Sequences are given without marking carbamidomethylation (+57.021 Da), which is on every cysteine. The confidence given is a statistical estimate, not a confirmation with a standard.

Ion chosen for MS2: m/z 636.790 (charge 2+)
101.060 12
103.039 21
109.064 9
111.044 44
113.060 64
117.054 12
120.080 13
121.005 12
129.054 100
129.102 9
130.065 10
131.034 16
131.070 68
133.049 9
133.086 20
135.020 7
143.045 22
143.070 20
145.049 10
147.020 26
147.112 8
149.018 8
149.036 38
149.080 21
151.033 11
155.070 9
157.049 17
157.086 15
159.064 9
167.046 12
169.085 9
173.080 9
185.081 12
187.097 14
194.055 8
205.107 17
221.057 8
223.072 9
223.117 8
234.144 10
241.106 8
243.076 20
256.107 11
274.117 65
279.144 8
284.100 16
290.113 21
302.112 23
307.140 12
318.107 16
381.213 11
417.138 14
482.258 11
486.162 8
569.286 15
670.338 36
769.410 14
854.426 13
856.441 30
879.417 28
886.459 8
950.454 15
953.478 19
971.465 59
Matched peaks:
274.117  a2
971.465  y9
670.338  y6
856.441  y8
302.112  b2
284.100  b2-H2O
569.286  y5
417.138  b3
769.410  y7
120.080  Imm-F
381.213  y3
482.258  y4
234.144  y2
129.102  y1-H2O
486.162  b4-H2O
147.112  y1
Suggested sequence: N[+0.9840]WDSVTSTFSK (confidence 99%)
Monoisotopic mass: 1271.5670 Da
Intensity explained: 28%
Source protein: Apolipoprotein A-I (APOA1, P02647)
Protein positions: 73-83
Organism: Homo sapiens
Observed mass: 1271.565 Da
Order taken from the database: N1-W2

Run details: The sample was sourced from Homo sapiens. Recorded for this sample: material: high density lipoprotein (HDL) particles; clinical group: chronic heart failure, NYHA class IIIb; fraction: SCX salt step 10 mM; method: 2D SCX/RP LC-MS/MS, Q Exactive. The fragmentation method was HCD.